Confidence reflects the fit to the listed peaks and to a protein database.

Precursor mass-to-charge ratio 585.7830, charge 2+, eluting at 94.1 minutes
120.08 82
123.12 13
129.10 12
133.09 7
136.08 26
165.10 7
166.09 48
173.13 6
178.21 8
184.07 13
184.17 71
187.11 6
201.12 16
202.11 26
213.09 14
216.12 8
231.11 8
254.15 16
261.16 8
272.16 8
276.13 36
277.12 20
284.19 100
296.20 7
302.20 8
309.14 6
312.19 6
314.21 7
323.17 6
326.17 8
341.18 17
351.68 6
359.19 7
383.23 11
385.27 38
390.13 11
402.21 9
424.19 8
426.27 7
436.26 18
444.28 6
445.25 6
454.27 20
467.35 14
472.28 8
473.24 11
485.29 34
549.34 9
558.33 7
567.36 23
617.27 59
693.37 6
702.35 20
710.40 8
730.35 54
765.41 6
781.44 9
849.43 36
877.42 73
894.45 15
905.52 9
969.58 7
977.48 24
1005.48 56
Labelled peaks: {"immonium F": 120.08, "immonium Y": 136.08, "y1": 166.09, "y2-H2O": 276.13, "y2-NH3": 277.12, "b5²⁺": 309.14, "b3": 390.13, "y3-NH3": 424.19, "b5": 617.27, "y5-NH3": 693.37, "a6": 702.35, "y5": 710.40, "b6": 730.35, "y6": 781.44, "a7": 849.43, "b7": 877.42, "a8": 977.48, "b8": 1005.48}
Peptide candidates:
- [Gln->pyro-Glu]-QDYARIFQF (firm)
Theoretical neutral mass: 1169.5506 Da | Error: +0.8 ppm | Matched intensity: 46% | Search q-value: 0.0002 | Order taken from the database: Q1-Y3

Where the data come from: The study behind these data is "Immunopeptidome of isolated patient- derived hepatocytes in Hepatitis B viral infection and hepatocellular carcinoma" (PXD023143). Sample species: Homo sapiens. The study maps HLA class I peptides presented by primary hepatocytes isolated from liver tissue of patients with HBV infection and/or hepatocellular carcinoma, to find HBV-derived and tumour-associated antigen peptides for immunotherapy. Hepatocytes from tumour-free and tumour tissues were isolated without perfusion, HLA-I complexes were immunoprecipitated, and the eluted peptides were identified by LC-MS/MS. Recorded for this sample: extract: HLA-I bound peptides (immunoprecipitation). Measurement was carried out with no protease digestion. Fragmentation by HCD; spectra measured on Orbitrap Fusion Lumos.